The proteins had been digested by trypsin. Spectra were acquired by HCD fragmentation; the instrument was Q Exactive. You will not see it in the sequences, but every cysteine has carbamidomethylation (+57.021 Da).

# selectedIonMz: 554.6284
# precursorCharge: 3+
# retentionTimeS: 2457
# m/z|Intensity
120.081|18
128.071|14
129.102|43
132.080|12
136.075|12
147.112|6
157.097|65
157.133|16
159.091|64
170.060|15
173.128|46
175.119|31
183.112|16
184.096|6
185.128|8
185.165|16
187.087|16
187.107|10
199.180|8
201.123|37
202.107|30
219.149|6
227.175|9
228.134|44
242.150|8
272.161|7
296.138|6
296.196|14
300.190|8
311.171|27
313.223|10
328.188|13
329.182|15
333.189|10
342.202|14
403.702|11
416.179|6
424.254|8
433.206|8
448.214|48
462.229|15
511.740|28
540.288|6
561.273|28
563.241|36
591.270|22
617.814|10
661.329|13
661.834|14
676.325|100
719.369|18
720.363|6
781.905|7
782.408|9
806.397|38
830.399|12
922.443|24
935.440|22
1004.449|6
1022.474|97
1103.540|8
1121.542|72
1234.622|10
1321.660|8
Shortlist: {"VGALSIVSESKEESAR": "99%"}
Calculated monoisotopic mass: 1660.8632 Da
Mass error: +0.1 ppm
Matched intensity: 59%
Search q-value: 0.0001
Residues the ladder does not order: S14-A15
Identified fragments:
129.10 → a2
157.10 → b2
157.13 → internal AL-CO
173.13 → internal LS-CO
175.12 → y1
183.11 → internal LS-H2O
185.13 → internal AL
187.11 → internal VS
201.12 → internal LS
228.13 → b3
242.15 → internal GAL
272.16 → internal ALS
296.14 → y5²⁺
300.19 → internal SIV
329.18 → internal GALS
333.19 → y3
403.70 → y7²⁺
462.23 → y4
511.74 → y9²⁺
561.27 → y10²⁺
591.27 → y5
617.81 → y11²⁺
661.33 → y12²⁺
661.83 → y12²⁺ 13C
719.37 → y6
781.91 → y15²⁺
782.41 → y15²⁺ 13C
806.40 → y7
935.44 → y8
1004.45 → y9-H2O
1022.47 → y9
1103.54 → y10-H2O
1121.54 → y10
1234.62 → y11
1321.66 → y12